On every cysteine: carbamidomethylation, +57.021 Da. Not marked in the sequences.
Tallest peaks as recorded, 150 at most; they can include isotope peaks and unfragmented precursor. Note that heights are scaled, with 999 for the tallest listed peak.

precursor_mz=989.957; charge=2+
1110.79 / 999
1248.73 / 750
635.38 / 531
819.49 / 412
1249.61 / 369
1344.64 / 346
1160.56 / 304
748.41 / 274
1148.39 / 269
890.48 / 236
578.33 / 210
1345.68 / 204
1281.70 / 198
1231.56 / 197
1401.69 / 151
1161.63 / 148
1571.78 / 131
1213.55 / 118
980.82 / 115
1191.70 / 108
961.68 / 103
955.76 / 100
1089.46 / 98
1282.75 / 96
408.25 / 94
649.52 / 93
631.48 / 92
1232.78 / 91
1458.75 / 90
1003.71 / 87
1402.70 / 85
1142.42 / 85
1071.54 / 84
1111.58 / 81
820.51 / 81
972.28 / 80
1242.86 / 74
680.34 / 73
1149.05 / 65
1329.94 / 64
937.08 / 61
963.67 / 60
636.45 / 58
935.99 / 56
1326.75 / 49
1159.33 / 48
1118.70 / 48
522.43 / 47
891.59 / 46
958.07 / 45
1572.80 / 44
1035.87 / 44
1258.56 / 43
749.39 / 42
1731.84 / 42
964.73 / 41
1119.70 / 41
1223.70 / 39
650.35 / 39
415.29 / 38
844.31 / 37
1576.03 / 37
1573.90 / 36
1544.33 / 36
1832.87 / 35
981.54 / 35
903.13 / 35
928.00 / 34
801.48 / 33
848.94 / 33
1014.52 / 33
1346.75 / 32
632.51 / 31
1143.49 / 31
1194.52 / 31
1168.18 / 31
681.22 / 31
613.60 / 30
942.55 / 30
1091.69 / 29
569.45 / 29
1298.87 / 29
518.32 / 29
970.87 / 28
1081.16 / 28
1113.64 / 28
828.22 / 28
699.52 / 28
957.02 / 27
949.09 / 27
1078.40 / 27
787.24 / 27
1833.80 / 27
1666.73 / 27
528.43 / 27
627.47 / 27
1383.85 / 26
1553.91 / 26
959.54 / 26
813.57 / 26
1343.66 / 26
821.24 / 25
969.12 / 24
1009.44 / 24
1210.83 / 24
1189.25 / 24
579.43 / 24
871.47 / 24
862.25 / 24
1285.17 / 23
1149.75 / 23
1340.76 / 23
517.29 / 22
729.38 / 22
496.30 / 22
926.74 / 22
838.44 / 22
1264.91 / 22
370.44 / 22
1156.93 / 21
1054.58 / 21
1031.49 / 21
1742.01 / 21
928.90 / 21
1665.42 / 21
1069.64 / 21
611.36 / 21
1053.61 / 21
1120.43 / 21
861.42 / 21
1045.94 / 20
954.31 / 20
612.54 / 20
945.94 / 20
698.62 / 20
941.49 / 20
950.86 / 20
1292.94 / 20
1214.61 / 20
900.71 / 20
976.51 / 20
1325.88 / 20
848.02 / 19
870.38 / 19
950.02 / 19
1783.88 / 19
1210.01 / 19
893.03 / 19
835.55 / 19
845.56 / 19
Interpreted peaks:
408.25,y3+
517.29,b4-H2O+
578.33,y5+
579.43,y5+ M+1
635.38,y6+
636.45,y6+ M+1
680.34,b5-H2O+
681.22,b5-H2O+ M+1
748.41,y7+
749.39,y7+ M+1
801.48,y8-H2O+
819.49,y8+
820.51,y8+ M+1
861.42,b6+
890.48,y9+
891.59,y9+ M+1
980.82,prec-H2O++
1003.71,y10+
1071.54,b8-H2O+
1089.46,b8+
1118.70,y11+
1119.70,y11+ M+1
1142.42,b9-H2O+
1143.49,b9-H2O+ M+1
1160.56,b9+
1161.63,b9+ M+1
1213.55,b10-H2O+
1214.61,b10-H2O+ M+1
1231.56,b10+
1281.70,y12+
1282.75,y12+ M+1
1344.64,b11+
1345.68,b11+ M+1
1401.69,b12+
1402.70,b12+ M+1
1458.75,b13+
1571.78,b14+
1572.80,b14+ M+1
1731.84,b15+
Shortlist:
* EFEEYYDLAALGGLCTK	high, 99%
Modifications: only the fixed ones
Matched intensity: 45%
Source protein: Dihydroorotate dehydrogenase (pyrD, A0AAC9QSY9)
Species: Eubacterium limosum
Observed mass: 1977.899 Da
Order not fixed by the main ion series: E1-Y5, T16-K17

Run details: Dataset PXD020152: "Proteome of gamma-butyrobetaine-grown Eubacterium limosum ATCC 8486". This sample is of Eubacterium limosum origin. Conditions of this sample: strain: ATCC 8486; genome: CP019962.1; material: cells; treatment: gamma-butyrobetaine as growth substrate; dose: 50 mM; medium: defined anaerobic low salt medium. The peptides come from proteins digested with trypsin. Measurements were performed with Orbitrap Fusion as the instrument. Expect fragment mass errors of up to 0.5 m/z.